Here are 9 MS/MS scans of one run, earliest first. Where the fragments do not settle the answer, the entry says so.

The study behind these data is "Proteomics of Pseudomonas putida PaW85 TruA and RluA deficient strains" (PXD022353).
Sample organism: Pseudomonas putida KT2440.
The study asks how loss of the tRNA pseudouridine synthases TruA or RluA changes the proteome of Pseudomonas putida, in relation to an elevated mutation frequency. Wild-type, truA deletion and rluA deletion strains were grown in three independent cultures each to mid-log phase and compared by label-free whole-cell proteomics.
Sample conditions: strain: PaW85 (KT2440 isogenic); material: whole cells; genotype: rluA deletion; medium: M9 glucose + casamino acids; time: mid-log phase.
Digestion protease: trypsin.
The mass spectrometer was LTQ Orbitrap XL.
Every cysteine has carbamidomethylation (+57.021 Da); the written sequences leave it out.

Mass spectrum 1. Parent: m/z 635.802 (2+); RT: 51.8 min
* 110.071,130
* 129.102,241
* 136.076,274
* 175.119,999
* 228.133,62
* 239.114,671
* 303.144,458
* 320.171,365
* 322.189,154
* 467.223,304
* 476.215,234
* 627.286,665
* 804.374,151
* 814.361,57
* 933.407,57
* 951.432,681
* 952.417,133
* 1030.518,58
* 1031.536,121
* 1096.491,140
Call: YRHFAEYER, 0.98
Peak assignments:
* 110.071,130 "H immonium"
* 129.102,241 "unknown"
* 136.076,274 "Y immonium"
* 175.119,999 "y1"
* 228.133,62 "unknown"
* 239.114,671 "unknown"
* 303.144,458 "b2-NH3"
* 320.171,365 "b2"
* 322.189,154 "unknown"
* 467.223,304 "y3"
* 476.215,234 "y7++"
* 627.286,665 "precursor-NH3++"
* 804.374,151 "b6"
* 814.361,57 "y6"
* 933.407,57 "y7-H2O"
* 951.432,681 "y7"
* 952.417,133 "unknown"
* 1030.518,58 "unknown"
* 1031.536,121 "unknown"
* 1096.491,140 "b8"

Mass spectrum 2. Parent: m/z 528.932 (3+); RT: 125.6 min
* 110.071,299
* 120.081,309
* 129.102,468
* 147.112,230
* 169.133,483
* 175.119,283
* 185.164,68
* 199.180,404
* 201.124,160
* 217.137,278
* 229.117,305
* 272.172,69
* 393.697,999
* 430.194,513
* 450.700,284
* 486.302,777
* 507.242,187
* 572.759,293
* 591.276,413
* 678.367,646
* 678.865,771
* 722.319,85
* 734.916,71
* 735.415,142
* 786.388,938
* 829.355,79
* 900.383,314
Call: LDIVMIAGNHDSGSR, 0.90
Peak assignments:
* 110.071,299 "H immonium"
* 120.081,309 "unknown"
* 129.102,468 "unknown"
* 147.112,230 "unknown"
* 169.133,483 "unknown"
* 175.119,283 "y1"
* 185.164,68 "unknown"
* 199.180,404 "unknown"
* 201.124,160 "a2"
* 217.137,278 "unknown"
* 229.117,305 "b2"
* 272.172,69 "unknown"
* 393.697,999 "unknown"
* 430.194,513 "unknown"
* 450.700,284 "y9++"
* 486.302,777 "unknown"
* 507.242,187 "y10++"
* 572.759,293 "y11++"
* 591.276,413 "unknown"
* 678.367,646 "unknown"
* 678.865,771 "unknown"
* 722.319,85 "unknown"
* 734.916,71 "unknown"
* 735.415,142 "unknown"
* 786.388,938 "unknown"
* 829.355,79 "y8"
* 900.383,314 "y9"

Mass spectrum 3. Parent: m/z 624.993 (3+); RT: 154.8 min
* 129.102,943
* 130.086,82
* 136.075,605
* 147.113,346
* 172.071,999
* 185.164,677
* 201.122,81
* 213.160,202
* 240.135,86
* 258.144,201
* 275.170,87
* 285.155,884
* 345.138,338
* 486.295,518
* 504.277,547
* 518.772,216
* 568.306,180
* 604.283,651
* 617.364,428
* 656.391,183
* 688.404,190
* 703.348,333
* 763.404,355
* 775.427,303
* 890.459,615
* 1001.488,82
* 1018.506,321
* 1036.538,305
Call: GNLLSEQIQDSALTQAGK, 0.99
Peak assignments:
* 129.102,943 "y1-H2O"
* 130.086,82 "y1-NH3"
* 136.075,605 "unknown"
* 147.113,346 "y1"
* 172.071,999 "b2"
* 185.164,677 "unknown"
* 201.122,81 "internal LS"
* 213.160,202 "unknown"
* 240.135,86 "unknown"
* 258.144,201 "y3-NH3"
* 275.170,87 "y3"
* 285.155,884 "b3"
* 345.138,338 "internal SEQ"
* 486.295,518 "unknown"
* 504.277,547 "y5"
* 518.772,216 "unknown"
* 568.306,180 "unknown"
* 604.283,651 "unknown"
* 617.364,428 "y6"
* 656.391,183 "unknown"
* 688.404,190 "y7"
* 703.348,333 "unknown"
* 763.404,355 "unknown"
* 775.427,303 "y8"
* 890.459,615 "y9"
* 1001.488,82 "y10-NH3"
* 1018.506,321 "y10"
* 1036.538,305 "unknown"

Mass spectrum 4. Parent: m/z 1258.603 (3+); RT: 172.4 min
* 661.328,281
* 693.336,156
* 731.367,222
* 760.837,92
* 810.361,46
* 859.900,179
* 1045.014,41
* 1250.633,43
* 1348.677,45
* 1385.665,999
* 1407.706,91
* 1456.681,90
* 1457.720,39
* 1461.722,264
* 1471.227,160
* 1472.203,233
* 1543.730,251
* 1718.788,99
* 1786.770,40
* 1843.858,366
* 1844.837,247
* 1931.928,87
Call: AFVAGDSNQQRGECVVLVGGWSAPEGEQAISAEAQR, 0.60; alternatively none of these, 0.40
Peak assignments:
* 661.328,281 "y6"
* 693.336,156 "y13++"
* 731.367,222 "unknown"
* 760.837,92 "b14++"
* 810.361,46 "b15++"
* 859.900,179 "b16++"
* 1045.014,41 "unknown"
* 1250.633,43 "unknown"
* 1348.677,45 "unknown"
* 1385.665,999 "y13"
* 1407.706,91 "unknown"
* 1456.681,90 "unknown"
* 1457.720,39 "unknown"
* 1461.722,264 "unknown"
* 1471.227,160 "unknown"
* 1472.203,233 "unknown"
* 1543.730,251 "y15"
* 1718.788,99 "b16"
* 1786.770,40 "unknown"
* 1843.858,366 "y18"
* 1844.837,247 "unknown"
* 1931.928,87 "unknown"

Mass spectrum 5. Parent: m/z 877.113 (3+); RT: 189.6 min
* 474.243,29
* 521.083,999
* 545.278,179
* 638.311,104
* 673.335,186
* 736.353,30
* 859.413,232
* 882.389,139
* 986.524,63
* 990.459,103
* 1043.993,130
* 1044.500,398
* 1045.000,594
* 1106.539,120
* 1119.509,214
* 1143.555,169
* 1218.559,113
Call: VVDQYGKPVPNTLVEMWQANAGGR, 0.90
Peak assignments:
* 474.243,29 "y5"
* 521.083,999 "unknown"
* 545.278,179 "y6"
* 638.311,104 "unknown"
* 673.335,186 "y7"
* 736.353,30 "unknown"
* 859.413,232 "y8"
* 882.389,139 "unknown"
* 986.524,63 "b9"
* 990.459,103 "y9"
* 1043.993,130 "unknown"
* 1044.500,398 "unknown"
* 1045.000,594 "unknown"
* 1106.539,120 "unknown"
* 1119.509,214 "y10"
* 1143.555,169 "unknown"
* 1218.559,113 "y11"

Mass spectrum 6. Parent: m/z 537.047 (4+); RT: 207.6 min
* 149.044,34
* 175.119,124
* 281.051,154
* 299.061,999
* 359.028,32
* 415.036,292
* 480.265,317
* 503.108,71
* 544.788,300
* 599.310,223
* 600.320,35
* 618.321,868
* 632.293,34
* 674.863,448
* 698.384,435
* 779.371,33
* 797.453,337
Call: VLRDDVVIFEGELESLRR, 0.90
Peak assignments:
* 149.044,34 "unknown"
* 175.119,124 "y1"
* 281.051,154 "unknown"
* 299.061,999 "unknown"
* 359.028,32 "unknown"
* 415.036,292 "unknown"
* 480.265,317 "y8++"
* 503.108,71 "unknown"
* 544.788,300 "y9++"
* 599.310,223 "b5"
* 600.320,35 "unknown"
* 618.321,868 "y10++"
* 632.293,34 "unknown"
* 674.863,448 "y11++"
* 698.384,435 "b6"
* 779.371,33 "unknown"
* 797.453,337 "b7"

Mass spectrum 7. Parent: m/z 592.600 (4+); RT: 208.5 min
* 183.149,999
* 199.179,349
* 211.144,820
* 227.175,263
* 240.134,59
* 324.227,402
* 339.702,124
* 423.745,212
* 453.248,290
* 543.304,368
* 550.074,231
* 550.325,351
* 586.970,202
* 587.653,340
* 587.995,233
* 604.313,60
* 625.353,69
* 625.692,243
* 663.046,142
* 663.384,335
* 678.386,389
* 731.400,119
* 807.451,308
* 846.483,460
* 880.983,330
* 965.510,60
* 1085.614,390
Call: VAPLLLFSELAKPAAPAPKPSLH, 0.90
Peak assignments:
* 183.149,999 "internal PL-CO"
* 199.179,349 "internal LL-CO"
* 211.144,820 "internal PL"
* 227.175,263 "internal LL"
* 240.134,59 "internal PAA"
* 324.227,402 "internal PLL"
* 339.702,124 "y6++"
* 423.745,212 "y8++"
* 453.248,290 "y4"
* 543.304,368 "y11++"
* 550.074,231 "y21++++"
* 550.325,351 "y21++++ 13C"
* 586.970,202 "unknown"
* 587.653,340 "y17+++"
* 587.995,233 "unknown"
* 604.313,60 "unknown"
* 625.353,69 "y18+++"
* 625.692,243 "unknown"
* 663.046,142 "y19+++"
* 663.384,335 "y19+++ 13C"
* 678.386,389 "y6"
* 731.400,119 "unknown"
* 807.451,308 "y16++"
* 846.483,460 "y8"
* 880.983,330 "y17++"
* 965.510,60 "unknown"
* 1085.614,390 "y11"

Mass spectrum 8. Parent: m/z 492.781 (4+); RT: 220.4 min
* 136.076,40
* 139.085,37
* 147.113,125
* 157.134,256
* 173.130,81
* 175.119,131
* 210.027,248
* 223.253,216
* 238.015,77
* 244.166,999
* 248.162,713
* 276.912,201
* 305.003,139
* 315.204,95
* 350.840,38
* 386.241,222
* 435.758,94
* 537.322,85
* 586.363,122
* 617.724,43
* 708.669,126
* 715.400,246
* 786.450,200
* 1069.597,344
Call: ALTKDQLIADIAESIAAPK, 0.90
Peak assignments:
* 136.076,40 "unknown"
* 139.085,37 "unknown"
* 147.113,125 "y1"
* 157.134,256 "a2"
* 173.130,81 "unknown"
* 175.119,131 "unknown"
* 210.027,248 "unknown"
* 223.253,216 "unknown"
* 238.015,77 "unknown"
* 244.166,999 "y2"
* 248.162,713 "unknown"
* 276.912,201 "unknown"
* 305.003,139 "unknown"
* 315.204,95 "y3"
* 350.840,38 "unknown"
* 386.241,222 "y4"
* 435.758,94 "unknown"
* 537.322,85 "unknown"
* 586.363,122 "y6"
* 617.724,43 "unknown"
* 708.669,126 "unknown"
* 715.400,246 "y7"
* 786.450,200 "y8"
* 1069.597,344 "b10"

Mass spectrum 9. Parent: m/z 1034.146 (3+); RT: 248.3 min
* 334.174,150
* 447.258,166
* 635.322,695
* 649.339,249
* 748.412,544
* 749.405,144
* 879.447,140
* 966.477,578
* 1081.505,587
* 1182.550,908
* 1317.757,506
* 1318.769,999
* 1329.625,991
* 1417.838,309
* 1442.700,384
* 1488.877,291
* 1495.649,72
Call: KDGSTSSLEGNGGASFYLFTDSMINQFAR, 0.90
Peak assignments:
* 334.174,150 "unknown"
* 447.258,166 "unknown"
* 635.322,695 "y5"
* 649.339,249 "unknown"
* 748.412,544 "y6"
* 749.405,144 "unknown"
* 879.447,140 "y7"
* 966.477,578 "y8"
* 1081.505,587 "y9"
* 1182.550,908 "y10"
* 1317.757,506 "unknown"
* 1318.769,999 "unknown"
* 1329.625,991 "y11"
* 1417.838,309 "unknown"
* 1442.700,384 "y12"
* 1488.877,291 "unknown"
* 1495.649,72 "b16"